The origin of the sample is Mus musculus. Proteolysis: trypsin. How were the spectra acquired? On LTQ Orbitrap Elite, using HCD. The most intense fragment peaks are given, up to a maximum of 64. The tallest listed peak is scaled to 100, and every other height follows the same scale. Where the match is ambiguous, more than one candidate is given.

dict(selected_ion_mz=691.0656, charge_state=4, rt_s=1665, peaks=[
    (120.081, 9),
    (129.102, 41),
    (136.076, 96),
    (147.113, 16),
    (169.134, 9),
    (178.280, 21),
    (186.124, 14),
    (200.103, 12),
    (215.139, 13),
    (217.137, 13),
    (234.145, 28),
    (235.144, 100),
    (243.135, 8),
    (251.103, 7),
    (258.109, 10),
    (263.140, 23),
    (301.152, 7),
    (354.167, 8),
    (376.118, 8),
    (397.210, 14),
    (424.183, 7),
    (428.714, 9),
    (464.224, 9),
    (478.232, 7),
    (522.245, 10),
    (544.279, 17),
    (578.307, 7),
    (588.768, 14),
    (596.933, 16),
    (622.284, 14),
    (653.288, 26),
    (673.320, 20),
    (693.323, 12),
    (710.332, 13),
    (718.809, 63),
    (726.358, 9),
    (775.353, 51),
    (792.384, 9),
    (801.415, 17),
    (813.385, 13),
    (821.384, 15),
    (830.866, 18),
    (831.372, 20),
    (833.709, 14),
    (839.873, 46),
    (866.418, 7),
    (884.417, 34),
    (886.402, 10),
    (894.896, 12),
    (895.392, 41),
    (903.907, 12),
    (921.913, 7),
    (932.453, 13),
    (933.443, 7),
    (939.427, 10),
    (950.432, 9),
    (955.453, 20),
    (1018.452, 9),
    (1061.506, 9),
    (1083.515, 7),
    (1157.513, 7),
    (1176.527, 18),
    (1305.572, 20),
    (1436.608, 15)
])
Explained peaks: [(147.113, "y1 +K"), (234.145, "y2 +S"), (397.210, "y3 +Y"), (544.279, "y4 +F"), (673.320, "y5 +E"), (801.415, "y6 +K"), (932.453, "y7 +M"), (1061.506, "y8 +E"), (1176.527, "y9 +D"), (588.768, "y9^2+"), (1305.572, "y10 +E"), (653.288, "y10^2+"), (1436.608, "y11 +M"), (718.809, "y11^2+"), (775.353, "y12^2+ +L"), (839.873, "y13^2+ +E"), (903.907, "y14^2+ +Q"), (939.427, "y15^2+ +A"), (1018.452, "y17^2+ +SA"), (1157.513, "y19^2+ +DY"), (833.709, "y21^3+ +GK"), (263.140, "b2 +YV"), (813.385, "b7"), (884.417, "b8 +A"), (955.453, "b9 +A"), (478.232, "b9^2+"), (1083.515, "b10 +Q"), (129.102, "y1-18"), (522.245, "y8-18^2+"), (830.866, "y13-18^2+"), (894.896, "y14-18^2+"), (895.392, "y14-17^2+"), (235.144, "a2"), (186.124, "internal-GK"), (200.103, "internal-AQ"), (215.139, "internal-EL-28"), (243.135, "internal-EL"), (251.103, "internal-YS"), (258.109, "internal-QE"), (301.152, "internal-GKD"), (376.118, "internal-MED"), (120.081, "imm. F"), (136.076, "imm. Y"), (831.372, "y13-18^2+ isotope")]
Best match: YVGKDYSAAQELMEDEMKEFYSK, firm
Bonds covered: 19 of 22 | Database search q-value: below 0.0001 | Taxon: Mus musculus | Observed mass: 2760.233 Da | Order not fixed by the main ion series: Y1-V2, G3-K4, D5-Y6